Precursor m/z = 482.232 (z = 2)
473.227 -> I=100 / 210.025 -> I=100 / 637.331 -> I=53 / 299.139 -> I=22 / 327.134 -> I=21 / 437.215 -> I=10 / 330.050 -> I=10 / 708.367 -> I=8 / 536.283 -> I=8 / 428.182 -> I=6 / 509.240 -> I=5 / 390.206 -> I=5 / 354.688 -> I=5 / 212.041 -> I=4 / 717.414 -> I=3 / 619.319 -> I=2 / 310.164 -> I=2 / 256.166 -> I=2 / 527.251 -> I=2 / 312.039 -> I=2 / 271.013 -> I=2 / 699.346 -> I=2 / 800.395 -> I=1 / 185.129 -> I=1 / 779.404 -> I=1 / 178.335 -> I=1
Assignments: 473.227 precursor-H2O++, 437.215 y3, 536.283 y4, 428.182 b3, 509.240 b4-H2O, 527.251 b4, 699.346 y5
Matches:
1) TYYVFDR	0.35
2) none of these	0.65

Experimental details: Material from Staphylococcus aureus was analysed. enzyme=trypsin. The measurements used LTQ Orbitrap as the mass spectrometer and CID for fragmentation.